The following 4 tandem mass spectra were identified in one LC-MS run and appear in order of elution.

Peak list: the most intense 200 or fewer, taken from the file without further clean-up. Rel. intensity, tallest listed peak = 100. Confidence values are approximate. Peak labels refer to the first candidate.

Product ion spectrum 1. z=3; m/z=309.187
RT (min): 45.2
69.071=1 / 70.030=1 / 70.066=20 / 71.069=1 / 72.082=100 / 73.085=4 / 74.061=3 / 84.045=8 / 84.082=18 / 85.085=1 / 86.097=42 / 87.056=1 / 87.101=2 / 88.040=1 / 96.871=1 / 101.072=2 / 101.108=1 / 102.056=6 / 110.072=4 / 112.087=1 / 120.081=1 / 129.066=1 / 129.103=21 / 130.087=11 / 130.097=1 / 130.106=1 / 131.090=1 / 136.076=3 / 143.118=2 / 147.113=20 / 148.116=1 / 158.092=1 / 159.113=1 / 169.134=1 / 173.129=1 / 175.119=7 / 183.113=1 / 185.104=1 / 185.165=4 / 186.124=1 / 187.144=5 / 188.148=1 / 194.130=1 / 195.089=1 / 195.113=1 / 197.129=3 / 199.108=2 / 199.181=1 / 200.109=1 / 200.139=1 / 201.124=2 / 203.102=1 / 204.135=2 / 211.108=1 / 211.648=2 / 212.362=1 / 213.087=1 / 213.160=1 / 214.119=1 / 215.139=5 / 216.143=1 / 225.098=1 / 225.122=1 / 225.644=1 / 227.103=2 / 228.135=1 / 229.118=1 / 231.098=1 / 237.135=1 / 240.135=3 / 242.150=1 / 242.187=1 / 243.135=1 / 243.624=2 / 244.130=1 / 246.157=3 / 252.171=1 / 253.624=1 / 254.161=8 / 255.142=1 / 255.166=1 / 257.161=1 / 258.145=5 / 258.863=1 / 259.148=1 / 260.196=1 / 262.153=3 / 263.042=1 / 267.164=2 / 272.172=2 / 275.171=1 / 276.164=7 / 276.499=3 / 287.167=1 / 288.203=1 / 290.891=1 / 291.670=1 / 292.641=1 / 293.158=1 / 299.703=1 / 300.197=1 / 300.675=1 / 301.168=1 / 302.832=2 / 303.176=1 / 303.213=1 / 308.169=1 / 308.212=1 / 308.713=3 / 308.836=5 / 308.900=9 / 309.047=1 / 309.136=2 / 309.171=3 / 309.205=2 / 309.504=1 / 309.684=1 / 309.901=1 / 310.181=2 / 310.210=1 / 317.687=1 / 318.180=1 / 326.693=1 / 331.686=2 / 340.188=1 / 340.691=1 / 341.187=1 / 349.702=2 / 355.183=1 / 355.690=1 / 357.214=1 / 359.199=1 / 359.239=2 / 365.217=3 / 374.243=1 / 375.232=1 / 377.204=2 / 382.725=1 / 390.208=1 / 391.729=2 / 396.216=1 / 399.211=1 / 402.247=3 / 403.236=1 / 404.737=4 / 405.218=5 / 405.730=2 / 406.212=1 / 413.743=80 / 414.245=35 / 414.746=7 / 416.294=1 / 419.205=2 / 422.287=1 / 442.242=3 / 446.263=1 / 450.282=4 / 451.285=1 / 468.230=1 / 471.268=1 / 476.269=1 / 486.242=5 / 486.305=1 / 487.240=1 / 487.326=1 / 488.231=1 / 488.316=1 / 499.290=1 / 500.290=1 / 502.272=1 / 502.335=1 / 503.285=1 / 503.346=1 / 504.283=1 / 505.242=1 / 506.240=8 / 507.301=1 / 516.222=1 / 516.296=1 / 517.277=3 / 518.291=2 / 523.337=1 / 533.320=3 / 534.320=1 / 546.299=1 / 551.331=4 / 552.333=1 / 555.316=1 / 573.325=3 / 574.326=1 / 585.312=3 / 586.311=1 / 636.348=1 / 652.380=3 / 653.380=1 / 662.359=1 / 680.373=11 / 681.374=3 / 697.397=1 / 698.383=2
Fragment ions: 72.08 V immonium, 413.74 y7^2+, 414.25 y7^2+ M+1, 129.10 y1-H2O, 147.11 y1, 70.07 P immonium, 84.08 K-NH3 immonium, 130.09 y1-NH3, 680.37 int PRPVTE, 254.16 int PR, 84.05 E-H2O immonium, 276.16 y7^3+, 414.75 y7^2+ M+2, 102.06 E immonium, 258.15 y2-H2O, 73.09 V immonium M+1, 404.74 y7-H2O^2+, 450.28 b4, 551.33 int PRPVT, 197.13 b2, 573.33 y5, 74.06 y1^2+, 681.37 int PRPVTE M+1, 365.22 y6^2+, 276.50 y7^3+ M+1, 377.20 y3, 201.12 int VT, 101.11 K immonium, 173.13 int VT-CO, 169.13 a2, 552.33 int PRPVT M+1, 422.29 a4, 183.11 int VT-H2O, 148.12 y1 M+1, 231.10 int TE, 574.33 y5 M+1, 130.11 y1-H2O M+1, 71.07 P immonium M+1, 451.29 b4 M+1, 85.09 K-NH3 immonium M+1, 555.32 y5-H2O, 255.17 int PR M+1, 287.17 y5^2+, 213.09 int TE-H2O, 112.09 R-NH3 immonium, 259.15 y2-H2O M+1, 131.09 y1-NH3 M+1, 225.64 b4^2+, 203.10 int TE-CO, 476.27 y4
Leading candidate: VPRPVTEK - 99%

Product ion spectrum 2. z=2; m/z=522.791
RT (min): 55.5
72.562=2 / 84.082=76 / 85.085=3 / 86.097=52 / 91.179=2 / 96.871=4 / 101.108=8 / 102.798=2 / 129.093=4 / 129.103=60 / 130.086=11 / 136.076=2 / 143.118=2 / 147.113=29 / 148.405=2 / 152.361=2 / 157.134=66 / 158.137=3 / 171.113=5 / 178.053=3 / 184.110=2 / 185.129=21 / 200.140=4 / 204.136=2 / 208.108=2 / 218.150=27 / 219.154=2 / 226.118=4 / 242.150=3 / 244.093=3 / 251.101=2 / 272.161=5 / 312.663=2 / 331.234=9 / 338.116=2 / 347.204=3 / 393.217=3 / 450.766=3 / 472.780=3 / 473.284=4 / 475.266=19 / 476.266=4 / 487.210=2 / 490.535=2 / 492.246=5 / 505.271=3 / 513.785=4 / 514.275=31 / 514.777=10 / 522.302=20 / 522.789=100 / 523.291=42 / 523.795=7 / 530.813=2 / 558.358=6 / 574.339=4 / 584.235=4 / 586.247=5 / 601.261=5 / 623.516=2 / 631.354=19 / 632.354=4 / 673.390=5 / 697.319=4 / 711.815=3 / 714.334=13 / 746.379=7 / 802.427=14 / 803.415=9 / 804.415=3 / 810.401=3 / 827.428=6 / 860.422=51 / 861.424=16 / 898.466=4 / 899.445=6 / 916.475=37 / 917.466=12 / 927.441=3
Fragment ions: 522.79 parent^2+, 84.08 K-NH3 immonium, 129.10 y1-H2O, 86.10 L/I immonium, 523.29 parent^2+ M+1, 916.48 y8, 514.28 parent-NH3^2+, 147.11 y1, 218.15 y2, 802.43 y7, 130.09 y1-NH3, 514.78 parent-NH3^2+ M+1, 331.23 y3, 101.11 a1, 523.80 parent^2+ M+2, 827.43 b7, 558.36 y5, 899.45 y8-NH3, 601.26 b5, 673.39 y6, 697.32 b6-NH3, 513.79 parent-H2O^2+, 898.47 b8, 584.24 b5-NH3, 200.14 y2-H2O, 226.12 b2-NH3, 810.40 b7-NH3, 85.09 K-NH3 immonium M+1, 487.21 b4, 219.15 y2 M+1
Leading candidate: KNEDNLLAK - 99%

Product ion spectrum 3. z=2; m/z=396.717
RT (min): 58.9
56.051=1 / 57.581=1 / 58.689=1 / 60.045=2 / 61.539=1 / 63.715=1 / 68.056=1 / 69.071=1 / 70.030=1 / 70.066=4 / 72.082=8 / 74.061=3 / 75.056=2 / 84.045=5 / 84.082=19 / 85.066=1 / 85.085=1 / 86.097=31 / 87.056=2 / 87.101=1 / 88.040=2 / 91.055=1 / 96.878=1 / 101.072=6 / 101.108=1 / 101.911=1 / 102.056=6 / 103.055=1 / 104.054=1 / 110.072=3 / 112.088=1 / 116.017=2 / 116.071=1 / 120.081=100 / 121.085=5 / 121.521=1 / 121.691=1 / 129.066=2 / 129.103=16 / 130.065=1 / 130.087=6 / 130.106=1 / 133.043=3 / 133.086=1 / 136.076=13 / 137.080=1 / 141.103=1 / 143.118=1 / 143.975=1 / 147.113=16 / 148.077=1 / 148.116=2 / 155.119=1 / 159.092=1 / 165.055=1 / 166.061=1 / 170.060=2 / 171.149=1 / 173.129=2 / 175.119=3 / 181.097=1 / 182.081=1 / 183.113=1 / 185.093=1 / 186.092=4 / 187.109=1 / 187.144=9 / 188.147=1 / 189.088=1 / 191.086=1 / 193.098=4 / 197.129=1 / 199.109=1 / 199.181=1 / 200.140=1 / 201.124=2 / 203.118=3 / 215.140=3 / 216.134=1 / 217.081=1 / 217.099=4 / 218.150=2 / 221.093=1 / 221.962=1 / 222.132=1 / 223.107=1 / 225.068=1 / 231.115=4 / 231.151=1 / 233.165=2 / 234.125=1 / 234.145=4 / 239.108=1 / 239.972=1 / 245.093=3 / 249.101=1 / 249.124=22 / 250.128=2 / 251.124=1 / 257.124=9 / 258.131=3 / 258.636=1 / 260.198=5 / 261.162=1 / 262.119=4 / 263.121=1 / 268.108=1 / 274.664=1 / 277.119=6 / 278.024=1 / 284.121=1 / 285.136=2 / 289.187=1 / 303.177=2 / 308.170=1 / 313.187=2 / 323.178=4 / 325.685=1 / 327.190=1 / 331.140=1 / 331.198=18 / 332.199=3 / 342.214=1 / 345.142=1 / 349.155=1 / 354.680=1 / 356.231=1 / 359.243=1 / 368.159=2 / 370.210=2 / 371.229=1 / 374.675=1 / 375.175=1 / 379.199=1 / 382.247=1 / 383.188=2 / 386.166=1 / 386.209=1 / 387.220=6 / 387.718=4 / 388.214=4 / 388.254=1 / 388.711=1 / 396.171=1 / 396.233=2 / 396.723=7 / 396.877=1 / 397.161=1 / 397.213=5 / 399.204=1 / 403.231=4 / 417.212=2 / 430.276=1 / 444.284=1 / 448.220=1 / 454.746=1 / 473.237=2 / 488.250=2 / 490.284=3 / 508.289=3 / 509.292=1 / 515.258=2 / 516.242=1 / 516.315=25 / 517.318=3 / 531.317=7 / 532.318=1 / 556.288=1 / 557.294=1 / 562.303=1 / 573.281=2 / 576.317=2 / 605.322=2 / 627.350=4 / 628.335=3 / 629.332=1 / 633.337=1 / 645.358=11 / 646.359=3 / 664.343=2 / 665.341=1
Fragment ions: 120.08 F immonium, 86.10 L/I immonium, 84.08 K-NH3 immonium, 331.20 y3, 147.11 y1, 129.10 y1-H2O, 645.36 y6, 531.32 y5, 130.09 y1-NH3, 121.09 F immonium M+1, 70.07 P immonium, 234.15 y2, 262.12 b2, 627.35 y6-H2O, 628.34 y6-NH3, 245.09 b2-NH3, 646.36 y6 M+1, 332.20 y3 M+1, 173.13 int SL-CO, 313.19 y3-H2O, 87.06 N immonium, 201.12 int SL, 60.05 S immonium, 148.12 y1 M+1, 532.32 y5 M+1, 87.10 L/I immonium M+1, 185.09 int PS, 101.11 K immonium, 444.28 y4, 234.13 a2, 85.09 K-NH3 immonium M+1, 183.11 int SL-H2O, 130.11 y1-H2O M+1, 216.13 y2-H2O, 331.14 b3-H2O, 349.16 b3, 263.12 b2 M+1
Leading candidate: FNSLPSK - 98%

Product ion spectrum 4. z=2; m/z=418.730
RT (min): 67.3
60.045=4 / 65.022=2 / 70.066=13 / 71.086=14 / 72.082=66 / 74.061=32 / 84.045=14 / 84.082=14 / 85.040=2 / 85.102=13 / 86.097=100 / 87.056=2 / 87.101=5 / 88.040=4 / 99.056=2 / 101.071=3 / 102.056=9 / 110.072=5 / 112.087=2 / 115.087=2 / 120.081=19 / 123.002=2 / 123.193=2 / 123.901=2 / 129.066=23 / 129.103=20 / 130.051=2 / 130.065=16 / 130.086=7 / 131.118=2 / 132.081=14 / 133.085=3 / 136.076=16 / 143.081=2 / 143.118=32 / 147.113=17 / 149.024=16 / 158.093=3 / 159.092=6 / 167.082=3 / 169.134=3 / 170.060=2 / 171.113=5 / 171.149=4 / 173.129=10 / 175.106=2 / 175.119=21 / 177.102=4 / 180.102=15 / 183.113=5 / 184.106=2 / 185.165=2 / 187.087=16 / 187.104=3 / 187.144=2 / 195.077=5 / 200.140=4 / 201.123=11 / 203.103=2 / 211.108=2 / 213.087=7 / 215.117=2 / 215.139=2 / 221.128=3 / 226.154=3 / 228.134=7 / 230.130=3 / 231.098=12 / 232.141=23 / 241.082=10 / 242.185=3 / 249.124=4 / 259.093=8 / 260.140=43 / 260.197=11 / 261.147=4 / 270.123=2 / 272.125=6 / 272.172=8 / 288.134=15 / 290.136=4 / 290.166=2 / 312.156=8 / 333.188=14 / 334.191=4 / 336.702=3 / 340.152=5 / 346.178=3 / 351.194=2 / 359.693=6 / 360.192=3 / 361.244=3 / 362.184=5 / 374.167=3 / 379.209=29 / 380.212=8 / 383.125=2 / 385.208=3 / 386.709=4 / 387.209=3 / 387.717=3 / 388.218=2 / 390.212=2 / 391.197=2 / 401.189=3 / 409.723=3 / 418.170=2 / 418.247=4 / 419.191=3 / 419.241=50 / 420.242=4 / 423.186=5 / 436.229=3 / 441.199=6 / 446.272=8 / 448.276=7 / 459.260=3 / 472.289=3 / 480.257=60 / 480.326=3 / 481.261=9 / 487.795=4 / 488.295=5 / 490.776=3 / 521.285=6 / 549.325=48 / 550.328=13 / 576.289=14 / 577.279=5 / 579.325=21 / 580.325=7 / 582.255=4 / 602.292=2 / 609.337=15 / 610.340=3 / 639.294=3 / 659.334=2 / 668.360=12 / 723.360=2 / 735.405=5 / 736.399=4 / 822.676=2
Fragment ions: 86.10 L/I immonium, 549.33 y5, 260.14 a2, 74.06 a1, 129.10 y1-H2O, 147.11 y1, 288.13 b2, 84.08 K-NH3 immonium, 550.33 y5 M+1, 260.20 y2, 130.09 y1-NH3, 448.28 y4, 359.69 y6-NH3^2+, 159.09 W immonium, 272.13 int TST-H2O, 735.41 y6, 87.10 L/I immonium M+1, 60.05 S immonium, 290.14 int TST, 361.24 y3, 360.19 y6-NH3^2+ M+1, 242.19 y2-H2O, 409.72 parent-H2O^2+, 270.12 b2-H2O
Leading candidate: TWTSTIK - 99%

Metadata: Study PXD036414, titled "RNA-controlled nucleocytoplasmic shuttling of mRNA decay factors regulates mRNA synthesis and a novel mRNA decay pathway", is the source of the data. Source organism: Saccharomyces cerevisiae. FLAG-tagged Xrn1 interactome affinity purified from yeast, separated by SDS-PAGE, in-gel trypsin digestion, LC-MS/MS on Q Exactive. Experimental condition: treatment: anti-FLAG pull-down (bait Xrn1-FLAG); extract: SDS-PAGE in-gel tryptic digest. Protease for the digest: trypsin. The mass spectrometer used was Q Exactive, with HCD as the fragmentation method.